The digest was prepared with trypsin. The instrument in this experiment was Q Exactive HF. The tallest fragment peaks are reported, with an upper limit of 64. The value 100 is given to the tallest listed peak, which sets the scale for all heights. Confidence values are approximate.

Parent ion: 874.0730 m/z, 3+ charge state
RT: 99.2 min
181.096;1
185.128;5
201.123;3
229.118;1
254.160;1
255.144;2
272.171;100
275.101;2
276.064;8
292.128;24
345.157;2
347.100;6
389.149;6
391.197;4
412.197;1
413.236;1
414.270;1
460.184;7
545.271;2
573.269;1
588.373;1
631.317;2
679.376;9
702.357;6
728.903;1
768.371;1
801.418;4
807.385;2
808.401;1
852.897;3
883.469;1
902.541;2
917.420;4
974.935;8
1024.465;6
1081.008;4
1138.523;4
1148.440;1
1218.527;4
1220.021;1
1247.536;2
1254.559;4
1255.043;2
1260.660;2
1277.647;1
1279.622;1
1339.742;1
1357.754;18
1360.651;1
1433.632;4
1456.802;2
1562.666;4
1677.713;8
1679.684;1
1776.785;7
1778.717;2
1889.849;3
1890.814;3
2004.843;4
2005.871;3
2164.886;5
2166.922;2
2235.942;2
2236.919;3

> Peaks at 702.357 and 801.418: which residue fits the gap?
It works out to 99.061, which fits valine (V) (residue mass 99.068).

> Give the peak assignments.
272.171 (y2); 631.317 (y5); 702.357 (y6); 801.418 (y7); 1360.651 (y12); 852.897 (y15(2+)); 917.420 (y16(2+)); 974.935 (y17(2+)); 1024.465 (y18(2+)); 1081.008 (y19(2+)); 1138.523 (y20(2+)); 1218.527 (y21(2+)); 185.128 (b2); 345.157 (b3); 460.184 (b4); 573.269 (b5); 254.160 (y2-H2O); 255.144 (y2-NH3); 545.271 (a5); 201.123 (DL-CO internal); 229.118 (DL internal); 276.064 (C(cam)D internal); 347.100 (AC(cam)D internal); 389.149 (C(cam)DL internal)

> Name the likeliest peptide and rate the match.
#1 IAC(cam)DLVDEGMRTEEEAVAMIDPR 99%

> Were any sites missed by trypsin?
Yes; the enzyme missed 1, after R11.

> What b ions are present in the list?
b2, b3, b4 and b5.

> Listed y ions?
y2, y5, y6, y7, y12, y15, y16, y17, y18, y19, y20 and y21.

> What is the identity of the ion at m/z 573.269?
That peak, m/z 573.269, is b5: the first 5 residues (IACDL), charge 1+.